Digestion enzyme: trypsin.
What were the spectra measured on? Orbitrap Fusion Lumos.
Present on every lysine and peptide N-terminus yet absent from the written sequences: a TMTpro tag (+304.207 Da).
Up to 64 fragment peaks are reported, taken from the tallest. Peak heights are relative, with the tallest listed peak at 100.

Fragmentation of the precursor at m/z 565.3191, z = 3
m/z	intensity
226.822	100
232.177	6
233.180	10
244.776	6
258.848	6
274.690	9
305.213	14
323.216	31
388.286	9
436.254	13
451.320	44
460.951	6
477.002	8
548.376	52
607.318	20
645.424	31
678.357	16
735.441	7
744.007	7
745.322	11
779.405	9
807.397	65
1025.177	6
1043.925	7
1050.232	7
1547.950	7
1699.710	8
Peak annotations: 451.320 y1 | 548.376 y2 | 274.690 y2^2 | 645.424 y3 | 323.216 y3^2 | 436.254 b1 | 607.318 b3 | 678.357 b4 | 807.397 b5 | 779.405 a5 | 305.213 cleaved tag
Proposed sequence: MGNAEIEPPK - confident
Formula: C62[13C]14H126N14[15N]4O22S | Mass error: -0.7 ppm | Intensity explained: 59% | Backbone bonds with an ion: 7 of 9 | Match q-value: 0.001